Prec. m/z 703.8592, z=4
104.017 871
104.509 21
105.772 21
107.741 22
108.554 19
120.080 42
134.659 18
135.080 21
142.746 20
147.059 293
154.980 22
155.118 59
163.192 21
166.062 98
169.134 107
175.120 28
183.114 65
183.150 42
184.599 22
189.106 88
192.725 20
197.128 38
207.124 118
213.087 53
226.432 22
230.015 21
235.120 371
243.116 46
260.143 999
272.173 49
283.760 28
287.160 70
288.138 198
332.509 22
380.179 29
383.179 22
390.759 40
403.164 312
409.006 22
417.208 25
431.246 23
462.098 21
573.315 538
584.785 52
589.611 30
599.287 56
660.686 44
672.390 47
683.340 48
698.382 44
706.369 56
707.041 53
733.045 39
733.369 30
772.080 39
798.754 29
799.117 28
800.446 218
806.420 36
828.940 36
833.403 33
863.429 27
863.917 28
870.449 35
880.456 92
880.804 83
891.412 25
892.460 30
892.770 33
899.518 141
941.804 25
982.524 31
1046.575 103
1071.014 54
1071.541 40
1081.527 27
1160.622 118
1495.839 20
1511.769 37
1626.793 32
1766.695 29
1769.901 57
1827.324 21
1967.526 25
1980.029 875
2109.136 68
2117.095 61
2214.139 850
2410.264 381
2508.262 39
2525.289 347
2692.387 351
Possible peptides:
1. C[Propionamide]LDPVPHPINFGGPHNFVQVPGFPR, probability 99%
Modified residues: propionamide on C1
Molecular formula: C131H190N36O32S
Calculated monoisotopic mass: 2811.4068 Da
Precursor error: +0.3 ppm
Explained intensity: 68%
Cleavages seen: 14 of 24
Source protein: Contactin-associated protein 1 (Cntnap1, O54991)
Location: 356-380
Order not shown by the fragments: C1-L2, P4-V5, P8-I9, N10-H15, P21-F23
Ions assigned:
175.120 → y1
272.173 → y2
573.315 → y5
287.160 → y5++
672.390 → y6
800.446 → y7
899.518 → y8
1046.575 → y9
1160.622 → y10
1769.901 → y16
1980.029 → y18
660.686 → y18+++
2117.095 → y19
706.369 → y19+++
2214.139 → y20
2410.264 → y22
2525.289 → y23
288.138 → b2
403.164 → b3
599.287 → b5
833.403 → b7
417.208 → b7++
589.611 → b16+++
1071.014 → b19++
2508.262 → y23-NH3
147.059 → a1
260.143 → a2
169.134 → internal PV-CO
197.128 → internal PV
207.124 → internal PH-CO
213.087 → internal DP
235.120 → internal PH
120.080 → imm F

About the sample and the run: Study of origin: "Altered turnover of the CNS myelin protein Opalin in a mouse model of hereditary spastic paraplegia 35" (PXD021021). Origin (species): Mus musculus. Sample details: material: brain myelin; mixed conditions: wild type and FA2H knockout at 6, 13 and 17 months. The enzyme used for digestion was trypsin. Spectra were acquired on LTQ Orbitrap Velos. Multiply charged fragments may be listed at their singly charged m/z, since the data were charge-deconvoluted.